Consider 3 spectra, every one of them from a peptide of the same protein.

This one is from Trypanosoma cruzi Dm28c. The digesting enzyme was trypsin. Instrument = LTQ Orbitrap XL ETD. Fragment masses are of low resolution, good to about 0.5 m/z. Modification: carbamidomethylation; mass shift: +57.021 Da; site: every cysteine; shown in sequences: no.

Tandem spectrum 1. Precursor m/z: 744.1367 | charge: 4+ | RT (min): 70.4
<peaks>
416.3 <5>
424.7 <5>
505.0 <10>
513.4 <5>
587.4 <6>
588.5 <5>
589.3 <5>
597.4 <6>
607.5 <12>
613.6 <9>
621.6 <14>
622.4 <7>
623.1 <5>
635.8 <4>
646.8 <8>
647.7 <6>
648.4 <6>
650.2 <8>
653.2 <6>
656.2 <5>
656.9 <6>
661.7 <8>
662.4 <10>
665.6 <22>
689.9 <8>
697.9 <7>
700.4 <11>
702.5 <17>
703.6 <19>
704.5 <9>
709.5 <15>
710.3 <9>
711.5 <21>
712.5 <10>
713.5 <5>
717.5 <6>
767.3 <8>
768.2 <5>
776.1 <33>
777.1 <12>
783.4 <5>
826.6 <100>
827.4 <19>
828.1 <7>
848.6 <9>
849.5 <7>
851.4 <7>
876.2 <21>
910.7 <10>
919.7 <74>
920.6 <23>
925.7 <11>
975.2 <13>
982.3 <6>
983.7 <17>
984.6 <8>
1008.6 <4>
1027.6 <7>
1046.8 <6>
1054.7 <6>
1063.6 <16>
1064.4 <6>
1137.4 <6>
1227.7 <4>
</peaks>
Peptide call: LAHTPSLQCQWTEEVQEHVLSLIVR
Confidence: firm, 99%
Marked peaks: 505.0 -> b(9)++, 587.4 -> y(5), 589.3 -> b(6)-H2O, 597.4 -> y(10)++, 607.5 -> b(6) or y(15)-H2O+++, 613.6 -> y(15)+++, 700.4 -> y(6), 702.5 -> y(12)-H2O++ or b(7)-H2O, 709.5 -> y(17)+++, 711.5 -> y(12)++, 776.1 -> y(13)++, 826.6 -> y(14)++, 848.6 -> b(8), 910.7 -> y(15)-H2O++, 919.7 -> y(15)++, 983.7 -> y(16)++, 1008.6 -> b(9), 1063.6 -> y(17)++, 1137.4 -> b(19)++, 1227.7 -> y(20)++

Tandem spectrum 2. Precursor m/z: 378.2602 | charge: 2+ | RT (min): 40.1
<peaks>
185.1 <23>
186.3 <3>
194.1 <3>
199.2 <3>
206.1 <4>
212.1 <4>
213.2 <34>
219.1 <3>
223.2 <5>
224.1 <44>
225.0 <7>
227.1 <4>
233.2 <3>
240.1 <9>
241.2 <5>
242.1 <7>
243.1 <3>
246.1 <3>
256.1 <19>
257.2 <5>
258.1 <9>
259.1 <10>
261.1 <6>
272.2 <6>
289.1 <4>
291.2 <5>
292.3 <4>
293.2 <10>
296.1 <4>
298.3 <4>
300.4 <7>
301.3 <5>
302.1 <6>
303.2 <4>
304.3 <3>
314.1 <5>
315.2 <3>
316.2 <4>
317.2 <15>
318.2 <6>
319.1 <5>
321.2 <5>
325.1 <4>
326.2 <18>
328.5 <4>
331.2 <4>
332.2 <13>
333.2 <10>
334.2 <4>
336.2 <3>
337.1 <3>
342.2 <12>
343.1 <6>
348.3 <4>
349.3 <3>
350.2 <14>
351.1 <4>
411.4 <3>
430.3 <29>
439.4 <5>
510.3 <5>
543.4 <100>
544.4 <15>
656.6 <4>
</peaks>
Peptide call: VLLLAAR
Confidence: firm, 98%
Marked peaks: 185.1 -> a(2), 213.2 -> b(2), 246.1 -> y(2), 298.3 -> a(3), 317.2 -> y(3), 326.2 -> b(3), 430.3 -> y(4), 439.4 -> b(4), 510.3 -> b(5), 543.4 -> y(5), 544.4 -> y(5) M+1

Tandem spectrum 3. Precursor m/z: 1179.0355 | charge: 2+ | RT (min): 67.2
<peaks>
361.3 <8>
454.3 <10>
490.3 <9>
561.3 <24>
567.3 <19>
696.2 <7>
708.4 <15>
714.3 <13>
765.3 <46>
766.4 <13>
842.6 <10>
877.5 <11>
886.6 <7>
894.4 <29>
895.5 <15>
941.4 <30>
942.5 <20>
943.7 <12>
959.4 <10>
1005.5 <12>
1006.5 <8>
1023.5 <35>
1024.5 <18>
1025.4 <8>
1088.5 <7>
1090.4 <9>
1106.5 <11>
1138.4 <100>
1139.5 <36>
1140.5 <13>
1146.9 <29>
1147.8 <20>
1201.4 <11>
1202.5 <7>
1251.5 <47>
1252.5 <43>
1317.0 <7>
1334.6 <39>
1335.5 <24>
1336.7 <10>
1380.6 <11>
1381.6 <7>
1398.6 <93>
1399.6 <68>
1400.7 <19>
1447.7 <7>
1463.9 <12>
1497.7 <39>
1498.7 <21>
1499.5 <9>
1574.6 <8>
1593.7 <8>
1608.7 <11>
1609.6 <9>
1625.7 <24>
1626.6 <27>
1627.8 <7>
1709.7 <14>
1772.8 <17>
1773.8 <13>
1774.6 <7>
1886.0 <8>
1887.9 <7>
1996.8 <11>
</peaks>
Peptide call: EGADVLM[Oxidation]QVM[Oxidation]LDEEGFAESVR
Confidence: firm, 99%
Marked peaks: 361.3 -> y(3), 454.3 -> b(5)-H2O, 490.3 -> y(4), 561.3 -> y(5), 567.3 -> b(6)-H2O, 708.4 -> y(6), 714.3 -> b(7)-H2O, 765.3 -> y(7), 766.4 -> y(7) M+1, 894.4 -> y(8), 895.5 -> y(8) M+1, 941.4 -> b(9)-H2O, 959.4 -> b(9), 1005.5 -> y(9)-H2O, 1006.5 -> y(9)-H2O M+1, 1023.5 -> y(9), 1024.5 -> y(9) M+1, 1088.5 -> b(10)-H2O, 1106.5 -> b(10), 1138.4 -> y(10), 1139.5 -> y(10) M+1, 1251.5 -> y(11), 1252.5 -> y(11) M+1, 1334.6 -> b(12), 1335.5 -> b(12) M+1, 1380.6 -> y(12)-H2O, 1398.6 -> y(12), 1399.6 -> y(12) M+1, 1497.7 -> y(13), 1498.7 -> y(13) M+1, 1574.6 -> b(14)-H2O, 1608.7 -> y(14)-NH3, 1609.6 -> y(14)-NH3 M+1, 1625.7 -> y(14), 1626.6 -> y(14) M+1, 1772.8 -> y(15), 1773.8 -> y(15) M+1, 1886.0 -> y(16), 1996.8 -> b(18)

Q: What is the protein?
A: Uncharacterized protein (TCDM_06825, V5BFQ6).

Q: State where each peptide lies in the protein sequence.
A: EGADVLMQVMLDEEGFAESVR (155-175), LAHTPSLQCQWTEEVQEHVLSLIVR (227-251), VLLLAAR (342-348).

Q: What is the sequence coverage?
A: Coverage by residue: 53 of 562 (9%).